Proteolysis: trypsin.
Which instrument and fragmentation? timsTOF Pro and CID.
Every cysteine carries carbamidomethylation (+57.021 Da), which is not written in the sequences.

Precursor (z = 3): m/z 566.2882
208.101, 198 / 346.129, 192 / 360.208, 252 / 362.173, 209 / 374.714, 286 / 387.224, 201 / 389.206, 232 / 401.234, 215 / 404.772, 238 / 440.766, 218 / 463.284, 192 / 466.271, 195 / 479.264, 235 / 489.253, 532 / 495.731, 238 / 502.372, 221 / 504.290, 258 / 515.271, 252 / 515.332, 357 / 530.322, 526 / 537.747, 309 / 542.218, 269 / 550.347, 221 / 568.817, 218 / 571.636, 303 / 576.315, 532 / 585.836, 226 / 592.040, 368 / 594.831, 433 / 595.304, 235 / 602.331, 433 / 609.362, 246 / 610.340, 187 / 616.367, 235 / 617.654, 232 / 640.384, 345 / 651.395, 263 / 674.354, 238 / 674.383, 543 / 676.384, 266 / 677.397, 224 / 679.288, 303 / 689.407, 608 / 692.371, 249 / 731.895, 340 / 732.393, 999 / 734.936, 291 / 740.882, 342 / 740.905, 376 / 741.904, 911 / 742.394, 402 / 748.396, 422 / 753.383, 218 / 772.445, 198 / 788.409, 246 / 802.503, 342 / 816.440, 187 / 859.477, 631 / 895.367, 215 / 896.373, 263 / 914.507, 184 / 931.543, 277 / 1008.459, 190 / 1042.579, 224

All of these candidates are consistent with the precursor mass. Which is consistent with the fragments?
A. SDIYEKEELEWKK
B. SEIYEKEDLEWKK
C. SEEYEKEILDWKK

Option: C; peptide: SEEYEKEILDWKK.

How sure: 99%
Annotation: 346.13 (b3), 466.27 (y7^2), 495.73 (b8-H2O^2), 530.32 (y8^2), 576.32 (y4), 585.84 (y9-H2O^2), 594.83 (y9^2), 676.38 (y10^2), 689.41 (y5), 731.90 (y11-H2O^2), 732.39 (y11-NH3^2), 740.88 (y11^2), 802.50 (y6), 895.37 (b7), 914.51 (y7-NH3), 931.54 (y7), 1008.46 (b8), 1042.58 (y8-NH3)